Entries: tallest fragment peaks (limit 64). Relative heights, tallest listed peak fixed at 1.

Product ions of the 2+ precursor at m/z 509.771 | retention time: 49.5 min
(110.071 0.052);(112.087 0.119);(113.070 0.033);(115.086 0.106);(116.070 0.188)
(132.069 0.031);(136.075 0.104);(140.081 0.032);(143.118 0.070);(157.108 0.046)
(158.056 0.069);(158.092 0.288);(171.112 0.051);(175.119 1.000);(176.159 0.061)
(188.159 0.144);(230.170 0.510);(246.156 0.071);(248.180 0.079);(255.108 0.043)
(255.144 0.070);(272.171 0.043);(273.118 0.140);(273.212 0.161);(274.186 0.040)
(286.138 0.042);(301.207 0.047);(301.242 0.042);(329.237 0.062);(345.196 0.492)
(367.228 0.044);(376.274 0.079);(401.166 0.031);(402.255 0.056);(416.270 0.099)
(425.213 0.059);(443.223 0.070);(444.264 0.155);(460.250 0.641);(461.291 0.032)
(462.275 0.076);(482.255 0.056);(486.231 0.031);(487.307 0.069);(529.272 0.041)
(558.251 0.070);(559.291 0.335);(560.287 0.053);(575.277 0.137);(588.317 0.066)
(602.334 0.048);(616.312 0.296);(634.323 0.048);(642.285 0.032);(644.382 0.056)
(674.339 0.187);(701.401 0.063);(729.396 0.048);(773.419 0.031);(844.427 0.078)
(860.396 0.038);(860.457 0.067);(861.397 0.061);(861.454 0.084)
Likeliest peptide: (tmt)-DVDGLDR
Confidence: 99%
Also possible: none found
Elemental formula: C39[13C]4H72N11[15N]O16
Theoretical neutral mass: 1017.5294 Da
Matched intensity: 66%
Bond coverage: 6 of 6
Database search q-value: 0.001
Protein's organism: Homo sapiens
Measured neutral mass: 1017.527 Da
Order not shown by the fragments: none
Assigned peaks: 175.119: y1, 460.250: y4, 230.170: cleaved tag, 345.196: b1, 559.291: b3, 616.312: b4, 158.092: y1-17, 674.339: y6, 444.264: b2, 273.118: y2-17, 575.277: y5, 112.087: imm(R-17), 416.270: a2, 844.427: b6, 443.223: y4-17, 143.118: internal-GL-28, 558.251: y5-17, 588.317: a4, 701.401: a5, 171.112: internal-GL, 729.396: b5, 157.108: y1-18, 286.138: internal-DGL, 401.166: internal-DGLD

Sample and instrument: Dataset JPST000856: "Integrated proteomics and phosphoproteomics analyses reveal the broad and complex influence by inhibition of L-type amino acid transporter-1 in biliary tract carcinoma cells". The sample is from Homo sapiens. The protein sample was treated with trypsin for digestion. Recorded on Q Exactive.